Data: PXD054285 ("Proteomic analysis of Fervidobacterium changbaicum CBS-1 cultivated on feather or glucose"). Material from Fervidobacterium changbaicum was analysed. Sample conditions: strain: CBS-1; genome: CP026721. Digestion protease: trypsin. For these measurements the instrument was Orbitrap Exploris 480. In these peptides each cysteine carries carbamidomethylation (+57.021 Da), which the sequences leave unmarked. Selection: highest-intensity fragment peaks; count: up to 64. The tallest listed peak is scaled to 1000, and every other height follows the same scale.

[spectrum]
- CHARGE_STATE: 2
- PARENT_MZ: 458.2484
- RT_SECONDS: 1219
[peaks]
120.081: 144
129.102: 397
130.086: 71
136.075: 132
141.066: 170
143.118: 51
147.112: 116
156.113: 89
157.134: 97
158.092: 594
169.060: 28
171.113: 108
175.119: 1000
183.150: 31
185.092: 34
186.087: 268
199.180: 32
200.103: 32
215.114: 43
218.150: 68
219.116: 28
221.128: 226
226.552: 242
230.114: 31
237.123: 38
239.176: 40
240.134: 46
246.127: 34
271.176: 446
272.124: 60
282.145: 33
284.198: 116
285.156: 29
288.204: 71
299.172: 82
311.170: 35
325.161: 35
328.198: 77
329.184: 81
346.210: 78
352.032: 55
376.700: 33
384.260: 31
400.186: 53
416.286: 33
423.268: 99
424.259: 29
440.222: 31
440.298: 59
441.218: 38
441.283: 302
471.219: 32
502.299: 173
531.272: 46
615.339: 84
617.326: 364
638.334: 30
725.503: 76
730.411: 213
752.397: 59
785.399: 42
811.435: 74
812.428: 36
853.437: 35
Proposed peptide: NAIDGVQAK, firm
Modified residues: none; Elemental formula: C38H66N12O14; Monoisotopic mass: 914.4821 Da; Error: +0.1 ppm; Source protein: Iron-only hydrogenase system regulator (CBS1_09575, A0ABX5QU34); Position in protein: 75-83; Neutral mass: 914.482 Da; Termini: one end was not made by the enzyme; Stretches of unproven order: N1-A2
Explained peaks:
129.102,y1-H2O+
130.086,y1-NH3+
147.112,y1+
158.092,a2+
169.060,b2-NH3+
186.087,b2+
218.150,y2+
271.176,a3+
272.124,int. DGV
282.145,b3-NH3+
285.156,int. GVQ
299.172,b3+
328.198,y3-H2O+
329.184,y3-NH3+
346.210,y3+
400.186,int. DGVQ
471.219,b5+
502.299,y5+
617.326,y6+
730.411,y7+